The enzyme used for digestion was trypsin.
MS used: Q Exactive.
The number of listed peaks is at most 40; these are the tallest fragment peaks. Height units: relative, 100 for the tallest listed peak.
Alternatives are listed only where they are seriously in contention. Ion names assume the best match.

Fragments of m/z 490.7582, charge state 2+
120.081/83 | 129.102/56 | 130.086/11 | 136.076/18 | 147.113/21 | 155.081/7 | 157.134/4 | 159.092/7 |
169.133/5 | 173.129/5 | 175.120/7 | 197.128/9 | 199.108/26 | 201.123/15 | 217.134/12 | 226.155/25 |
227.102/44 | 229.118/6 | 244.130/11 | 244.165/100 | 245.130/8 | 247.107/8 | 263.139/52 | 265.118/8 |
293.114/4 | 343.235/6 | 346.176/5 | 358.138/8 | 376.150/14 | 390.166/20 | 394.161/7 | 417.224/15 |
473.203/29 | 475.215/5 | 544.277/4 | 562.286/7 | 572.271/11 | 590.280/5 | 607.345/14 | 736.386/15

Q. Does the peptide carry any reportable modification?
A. No modifications to list.

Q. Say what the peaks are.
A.
147.11 y1 +K
244.17 y2 +P
343.24 y3 +V
607.35 y5 +YT
736.39 y6 +E
417.22 y7^2 +P
245.13 b2 +FP
129.10 y1-18
130.09 y1-17
226.16 y2-18
217.13 a2
346.18 a3
169.13 internal VP-28
173.13 internal TV-28
197.13 internal VP
199.11 internal PE-28
201.12 internal TV
227.10 internal PE
247.11 internal YT-18
265.12 internal YT
293.11 internal EY
376.15 internal EYT-18
390.17 internal PEY
394.16 internal EYT
590.28 internal PEYTV
120.08 Imm-F
136.08 Imm-Y

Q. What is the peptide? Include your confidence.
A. FPEYTVPK
Match confidence: very strong, 99%

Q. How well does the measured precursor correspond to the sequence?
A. Since the calculated m/z is 490.7580, the error works out to +0.4 ppm.